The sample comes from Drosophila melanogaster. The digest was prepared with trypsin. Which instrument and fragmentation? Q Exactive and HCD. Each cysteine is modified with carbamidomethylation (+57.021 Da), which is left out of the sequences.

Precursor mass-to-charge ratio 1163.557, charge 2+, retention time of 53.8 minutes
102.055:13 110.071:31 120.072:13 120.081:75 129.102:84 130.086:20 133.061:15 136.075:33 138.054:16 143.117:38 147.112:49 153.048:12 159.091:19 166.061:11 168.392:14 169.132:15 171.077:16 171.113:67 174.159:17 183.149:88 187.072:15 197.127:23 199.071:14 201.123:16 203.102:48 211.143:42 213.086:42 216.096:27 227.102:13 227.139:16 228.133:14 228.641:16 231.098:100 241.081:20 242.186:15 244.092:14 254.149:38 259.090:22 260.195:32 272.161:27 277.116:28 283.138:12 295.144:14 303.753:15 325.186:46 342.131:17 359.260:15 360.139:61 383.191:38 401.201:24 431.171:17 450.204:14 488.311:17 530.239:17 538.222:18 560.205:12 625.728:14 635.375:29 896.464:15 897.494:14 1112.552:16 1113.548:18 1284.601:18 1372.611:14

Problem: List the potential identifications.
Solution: AVTEEPINTSGDTDNFFEVLK 0.99

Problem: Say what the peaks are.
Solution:
  102.06 imm E
  120.08 imm F
  129.10 y1-H2O
  130.09 y1-NH3
  143.12 a2
  147.11 y1
  171.11 b2
  242.19 y2-H2O
  254.15 b3-H2O
  260.20 y2
  272.16 b3
  325.19 int. PIN
  342.13 int. TEE-H2O
  359.26 y3
  360.14 int. TEE
  383.19 b4-H2O
  401.20 b4
  488.31 y4
  530.24 b5
  635.38 y5
  1112.55 y9
  1113.55 y9 13C
  1284.60 y11